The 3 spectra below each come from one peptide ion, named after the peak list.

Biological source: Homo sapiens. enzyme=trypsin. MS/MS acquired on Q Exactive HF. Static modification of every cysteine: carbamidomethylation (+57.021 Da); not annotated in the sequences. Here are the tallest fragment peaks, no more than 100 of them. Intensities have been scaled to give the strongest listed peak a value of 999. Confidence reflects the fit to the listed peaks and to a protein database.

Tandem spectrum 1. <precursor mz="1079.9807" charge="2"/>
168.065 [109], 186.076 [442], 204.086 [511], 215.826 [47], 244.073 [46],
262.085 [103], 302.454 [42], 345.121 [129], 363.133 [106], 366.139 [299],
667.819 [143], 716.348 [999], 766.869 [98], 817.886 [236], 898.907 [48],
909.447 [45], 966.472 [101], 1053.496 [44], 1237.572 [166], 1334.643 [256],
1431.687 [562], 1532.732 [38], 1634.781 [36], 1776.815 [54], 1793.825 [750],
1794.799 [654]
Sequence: CTTPPPSSGPTYQCLK, carrying O-linked sugar of composition HexNAc1Hex1 (+365.132 Da) at an undetermined site
Match probability: 90%
Ion assignments: y7 909.447, y8 966.472, y9 1053.496, y11 1237.572, y12 1334.643, y12++ 667.819, y13 1431.687, y13++ 716.348, y14 1532.732, y14++ 766.869, b2 262.085, b3 363.133, b2-H2O 244.073, b3-H2O 345.121, ox HexNAc-2H2O 168.065, ox HexNAc-H2O 186.076, ox HexNAc 204.086, ox HexHexNAc 366.139, Y0 1793.825

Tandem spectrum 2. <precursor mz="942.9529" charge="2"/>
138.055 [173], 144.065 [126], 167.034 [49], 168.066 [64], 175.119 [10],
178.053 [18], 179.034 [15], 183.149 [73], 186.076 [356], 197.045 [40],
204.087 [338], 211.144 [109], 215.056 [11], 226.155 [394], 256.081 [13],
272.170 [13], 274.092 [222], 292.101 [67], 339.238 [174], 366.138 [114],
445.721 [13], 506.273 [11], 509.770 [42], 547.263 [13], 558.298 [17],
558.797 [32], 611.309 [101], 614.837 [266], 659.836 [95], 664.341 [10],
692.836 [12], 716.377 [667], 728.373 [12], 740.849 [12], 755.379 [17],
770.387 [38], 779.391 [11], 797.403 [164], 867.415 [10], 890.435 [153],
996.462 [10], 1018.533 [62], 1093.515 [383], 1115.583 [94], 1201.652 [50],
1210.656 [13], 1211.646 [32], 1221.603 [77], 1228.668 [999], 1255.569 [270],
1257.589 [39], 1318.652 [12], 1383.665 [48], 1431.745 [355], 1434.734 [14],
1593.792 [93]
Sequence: IPKPEASFSPR with O-linked sugar of composition HexNAc1Hex1NeuAc1 (+656.228 Da); the site is not settled
Match probability: 90%
Ion assignments: y1 175.119, y2 272.170, y4 506.273, y6 664.341, y8 890.435, y8++ 445.721, y9 1018.533, y9++ 509.770, y10 1115.583, y10++ 558.298, b2 211.144, b3 339.238, a2 183.149, ox HexNAc fragment 138.055, ox HexNAc fragment 144.065, ox HexNAc-2H2O 168.066, ox HexNAc-H2O 186.076, ox HexNAc 204.087, ox NeuAc-H2O 274.092, ox NeuAc 292.101, ox HexHexNAc 366.138, Y0++ 614.837, Y1++ 716.377, Y0 1228.668, Y1 1431.745, internal PK 226.155

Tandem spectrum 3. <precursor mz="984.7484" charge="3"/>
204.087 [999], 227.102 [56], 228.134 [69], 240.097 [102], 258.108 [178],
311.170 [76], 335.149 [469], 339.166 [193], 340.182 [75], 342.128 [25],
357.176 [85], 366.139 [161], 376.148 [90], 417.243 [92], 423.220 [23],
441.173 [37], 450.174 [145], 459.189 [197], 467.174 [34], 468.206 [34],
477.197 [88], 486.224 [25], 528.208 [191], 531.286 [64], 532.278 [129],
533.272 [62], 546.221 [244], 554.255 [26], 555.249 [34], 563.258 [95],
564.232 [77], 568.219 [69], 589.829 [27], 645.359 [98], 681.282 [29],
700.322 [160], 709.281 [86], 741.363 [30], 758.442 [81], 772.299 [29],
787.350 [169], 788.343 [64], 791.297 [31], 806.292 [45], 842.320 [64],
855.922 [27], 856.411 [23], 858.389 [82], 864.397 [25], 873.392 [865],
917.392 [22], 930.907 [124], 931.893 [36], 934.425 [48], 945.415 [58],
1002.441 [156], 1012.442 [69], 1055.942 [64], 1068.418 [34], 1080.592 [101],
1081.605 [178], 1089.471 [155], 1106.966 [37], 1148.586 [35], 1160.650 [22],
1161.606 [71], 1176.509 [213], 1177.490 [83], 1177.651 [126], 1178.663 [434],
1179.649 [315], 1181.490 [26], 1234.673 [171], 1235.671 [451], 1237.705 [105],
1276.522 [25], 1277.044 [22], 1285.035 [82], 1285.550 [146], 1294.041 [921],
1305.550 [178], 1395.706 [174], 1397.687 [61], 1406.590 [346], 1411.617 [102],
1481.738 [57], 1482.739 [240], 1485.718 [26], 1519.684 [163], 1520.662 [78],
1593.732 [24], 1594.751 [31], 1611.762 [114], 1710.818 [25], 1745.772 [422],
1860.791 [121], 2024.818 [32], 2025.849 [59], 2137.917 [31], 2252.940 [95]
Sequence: NLSEALGDNVK, glycosylated (about 1793 Da of glycan, composition uncertain)
Match probability: 90%
Ion assignments: y5 532.278, y6 645.359, y8++ 423.220, b2 228.134, ox HexNAc 204.087, ox HexHexNAc 366.139, Y3++ 864.397, Y4++ 945.415